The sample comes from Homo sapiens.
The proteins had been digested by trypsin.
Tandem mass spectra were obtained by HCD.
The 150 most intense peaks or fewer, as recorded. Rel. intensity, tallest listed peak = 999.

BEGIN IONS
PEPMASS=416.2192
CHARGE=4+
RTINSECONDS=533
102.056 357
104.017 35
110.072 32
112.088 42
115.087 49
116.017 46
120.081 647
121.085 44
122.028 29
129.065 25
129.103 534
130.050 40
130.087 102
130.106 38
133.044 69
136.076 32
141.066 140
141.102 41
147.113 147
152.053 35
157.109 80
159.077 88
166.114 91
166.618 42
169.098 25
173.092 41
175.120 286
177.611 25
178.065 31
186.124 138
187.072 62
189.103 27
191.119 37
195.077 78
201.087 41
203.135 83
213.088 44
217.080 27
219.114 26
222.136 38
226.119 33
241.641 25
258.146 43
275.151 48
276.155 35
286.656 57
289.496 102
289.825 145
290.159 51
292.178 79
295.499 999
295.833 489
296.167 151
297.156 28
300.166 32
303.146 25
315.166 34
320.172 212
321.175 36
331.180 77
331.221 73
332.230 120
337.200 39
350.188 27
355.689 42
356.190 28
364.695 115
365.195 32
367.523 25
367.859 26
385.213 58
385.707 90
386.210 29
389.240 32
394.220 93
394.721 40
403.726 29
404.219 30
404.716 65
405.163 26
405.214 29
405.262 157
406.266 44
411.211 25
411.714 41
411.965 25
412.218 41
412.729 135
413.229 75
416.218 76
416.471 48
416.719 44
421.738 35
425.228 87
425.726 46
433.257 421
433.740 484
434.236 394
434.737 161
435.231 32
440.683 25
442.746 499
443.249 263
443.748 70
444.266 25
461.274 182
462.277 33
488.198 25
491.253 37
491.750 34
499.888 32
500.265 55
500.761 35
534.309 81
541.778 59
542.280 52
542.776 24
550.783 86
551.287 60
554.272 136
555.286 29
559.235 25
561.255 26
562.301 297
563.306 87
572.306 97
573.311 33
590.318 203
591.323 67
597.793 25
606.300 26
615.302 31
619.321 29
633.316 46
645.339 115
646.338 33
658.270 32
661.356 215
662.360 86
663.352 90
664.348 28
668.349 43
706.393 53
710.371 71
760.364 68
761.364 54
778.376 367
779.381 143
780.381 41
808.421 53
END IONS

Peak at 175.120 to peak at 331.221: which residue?
Between the peaks lies a gap of 156.101, matching arginine (R), for which the residue mass is 156.101.

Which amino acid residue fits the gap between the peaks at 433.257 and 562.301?
gap=129.044; residue=glutamate (E); residue mass=129.043

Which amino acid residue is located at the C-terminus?
Arginine, R.

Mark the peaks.
175.120 y1 +R | 331.221 y2 +R | 166.114 y2^2 | 394.220 y6^2 | 442.746 y7^2 +P | 295.499 y7^3 | 500.265 y8^2 +D | 550.783 y9^2 +T | 367.523 y9^3 | 615.302 y10^2 +E | 320.172 b2 +RY | 433.257 b3 +I | 562.301 b4 +E | 663.352 b5 +T | 778.376 b6 +D | 157.109 y1-H2O | 350.188 y5-NH3^2 | 385.213 y6-H2O^2 | 385.707 y6-NH3^2 | 433.740 y7-H2O^2 | 434.236 y7-NH3^2 | 491.253 y8-H2O^2 | 541.778 y9-H2O^2 | 606.300 y10-H2O^2 | 303.146 b2-NH3 | 645.339 b5-H2O | 760.364 b6-H2O | 292.178 a2 | 405.262 a3 | 534.309 a4 | 411.714 p-H2O^4 | 411.965 p-NH3^4 | 416.218 p^4 | 141.102 internal-PA-CO | 169.098 internal-PA | 213.088 internal-DP | 217.080 internal-TD | 542.280 internal-NRDR | 554.272 internal-PANRD | 710.371 internal-PANRDR | 102.056 imm E | 112.088 imm R-NH3 | 136.076 imm Y | 166.618 y2^2+i | 295.833 y7^3+i | 296.167 y7^3+2i | 321.175 b2+i | 367.859 y9^3+i | 386.210 y6-NH3^2+i | 394.721 y6^2+i | 406.266 a3+i | 412.218 p-NH3^4+i | 416.471 p^4+i | 416.719 p^4+2i | 434.737 y7-NH3^2+i | 443.249 y7^2+i | 443.748 y7^2+2i | 491.750 y8-H2O^2+i | 551.287 y9^2+i | 563.306 b4+i | 646.338 b5-H2O+i | 761.364 b6-H2O+i | 779.381 b6+i | 780.381 b6+2i

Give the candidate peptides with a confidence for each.
* RYIETDPANRDRR (prob. 0.99)
Likely interfering peptide: C(cam)C(cam)KADDKETC(cam)FAEEGKK, charge 5, m/z 415.99; its peaks: 147.113 y1 | 332.230 y3 | 461.274 y4 | 590.318 y5 | 661.356 y6 | 808.421 y7